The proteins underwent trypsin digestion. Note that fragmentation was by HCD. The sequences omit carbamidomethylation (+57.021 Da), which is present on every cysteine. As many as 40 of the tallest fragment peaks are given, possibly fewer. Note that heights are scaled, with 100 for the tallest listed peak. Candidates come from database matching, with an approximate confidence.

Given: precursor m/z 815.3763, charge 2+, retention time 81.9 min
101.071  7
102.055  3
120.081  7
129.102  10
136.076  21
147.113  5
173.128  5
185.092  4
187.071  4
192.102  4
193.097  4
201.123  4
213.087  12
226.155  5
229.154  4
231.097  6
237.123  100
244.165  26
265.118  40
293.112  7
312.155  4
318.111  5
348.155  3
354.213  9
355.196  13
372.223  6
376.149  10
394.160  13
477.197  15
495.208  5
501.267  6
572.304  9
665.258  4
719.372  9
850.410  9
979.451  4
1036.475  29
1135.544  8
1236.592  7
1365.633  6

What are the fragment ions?
y1+ +K	147.113
y2+ +P	244.165
y3+ +Q	372.223
y4+ +E	501.267
y5+ +A	572.304
y6+ +F	719.372
y7+ +M	850.410
y8+ +E	979.451
y9+ +G	1036.475
y10+ +V	1135.544
y11+ +T	1236.592
y12+ +E	1365.633
b2+ +TY	265.118
b3+ +E	394.160
b4+ +T	495.208
y1-H2O+	129.102
y2-H2O+	226.155
y3-H2O+	354.213
y3-NH3+	355.196
b3-H2O+	376.149
b4-H2O+	477.197
a2+	237.123
internal TV-CO	173.128
internal GE	187.071
internal TV	201.123
internal ET-H2O	213.087
internal ET	231.097
internal YE	293.112
internal GEM	318.111
internal FAE	348.155
immonium Q	101.071
immonium E	102.055
immonium F	120.081
immonium Y	136.076

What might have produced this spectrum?
1. TYETVGEMFAEQPK (confidence 99%)

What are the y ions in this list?
y1, y2, y3, y4, y5, y6, y7, y8, y9, y10, y11 and y12.

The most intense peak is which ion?
Assignment for m/z 237.123: a2+, i.e. the first 2 residues (TY), charge 1+, minus CO.

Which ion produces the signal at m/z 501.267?
Ion: y4+. m/z: 501.267. Corresponds to the last 4 residues (EQPK), charge 1+.

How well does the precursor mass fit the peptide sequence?
With a calculated m/z of 815.3769, the error comes to -0.7 ppm.